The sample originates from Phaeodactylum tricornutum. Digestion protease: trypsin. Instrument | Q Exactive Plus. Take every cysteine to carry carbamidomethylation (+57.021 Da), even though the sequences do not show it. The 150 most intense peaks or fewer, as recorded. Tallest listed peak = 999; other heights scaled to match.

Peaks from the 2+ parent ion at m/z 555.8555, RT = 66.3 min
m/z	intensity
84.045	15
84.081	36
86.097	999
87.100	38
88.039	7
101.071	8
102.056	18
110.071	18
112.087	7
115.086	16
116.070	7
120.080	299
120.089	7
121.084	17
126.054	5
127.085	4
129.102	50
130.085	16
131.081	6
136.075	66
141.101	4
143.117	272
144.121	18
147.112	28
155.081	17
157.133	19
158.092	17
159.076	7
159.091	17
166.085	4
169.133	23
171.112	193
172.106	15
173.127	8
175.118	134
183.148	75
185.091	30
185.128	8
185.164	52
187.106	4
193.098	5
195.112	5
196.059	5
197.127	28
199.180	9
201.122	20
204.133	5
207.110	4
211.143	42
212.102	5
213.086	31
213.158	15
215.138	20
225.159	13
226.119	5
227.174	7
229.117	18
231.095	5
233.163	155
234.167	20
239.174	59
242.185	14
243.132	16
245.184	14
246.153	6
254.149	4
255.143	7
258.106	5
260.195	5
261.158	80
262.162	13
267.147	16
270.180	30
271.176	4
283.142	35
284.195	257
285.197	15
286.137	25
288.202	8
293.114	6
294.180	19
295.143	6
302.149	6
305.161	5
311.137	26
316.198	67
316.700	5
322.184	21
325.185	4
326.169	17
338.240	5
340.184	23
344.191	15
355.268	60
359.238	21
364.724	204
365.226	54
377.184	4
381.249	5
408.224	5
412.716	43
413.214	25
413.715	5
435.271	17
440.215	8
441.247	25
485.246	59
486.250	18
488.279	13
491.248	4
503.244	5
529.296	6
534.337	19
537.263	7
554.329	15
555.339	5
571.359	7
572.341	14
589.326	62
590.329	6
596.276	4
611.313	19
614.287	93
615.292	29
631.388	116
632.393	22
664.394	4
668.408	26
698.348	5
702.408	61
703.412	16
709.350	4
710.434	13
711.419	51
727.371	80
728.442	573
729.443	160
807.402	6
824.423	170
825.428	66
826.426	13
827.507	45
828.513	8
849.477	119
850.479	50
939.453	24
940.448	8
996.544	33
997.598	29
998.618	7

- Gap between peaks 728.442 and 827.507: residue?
  Gap: 99.065 | Match: valine (V) | Residue mass: 99.068

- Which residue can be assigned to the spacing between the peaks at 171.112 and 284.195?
  They sit 113.083 apart, and that matches leucine or isoleucine (L/I) (residue mass 113.084).

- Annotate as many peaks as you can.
  imm. L/I (86.10); y6 (728.44); imm. F (120.08); a2 (143.12); b3 (284.20); y6(2+) (364.72); b2 (171.11); y6 M+1 (729.44); internal-FI-CO (233.16); y1 (175.12); y5 (631.39); internal-FI (261.16); y5(2+) (316.20); y6(2+) M+1 (365.23); internal-LV-CO (185.16); y6-NH3 (711.42); y7 (827.51); imm. L/I M+1 (87.10); internal-GLV (270.18); internal-VP (197.13); internal-PPVF (441.25); internal-VP-CO (169.13); y5 M+1 (632.39); internal-FI-CO M+1 (234.17); internal-VPP (294.18); y4 (534.34); a2 M+1 (144.12); imm. F M+1 (121.08); y1-NH3 (158.09); y3 (435.27); b3 M+1 (285.20); internal-LV (213.16); internal-PPVFI (554.33); internal-FI M+1 (262.16); y2 (288.20); y7 M+1 (828.51); imm. R-NH3 (112.09); y5(2+) M+1 (316.70); internal-PP (195.11); y2-NH3 (271.18)

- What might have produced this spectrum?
  LGLVPPVFIR [confident, 99%]

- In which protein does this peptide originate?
  Uncharacterized protein (PTTT1_LOCUS55710, A0A8J9X9R2), residues 18 to 27.

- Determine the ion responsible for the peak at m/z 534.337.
  The identity of the m/z 534.337 peak is y4: the last 4 residues (VFIR), charge 1+.

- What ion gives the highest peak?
  The peak at m/z 86.097 is assigned to imm. L/I, which represents the immonium ion of leucine or isoleucine.

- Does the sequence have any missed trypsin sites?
  There are none.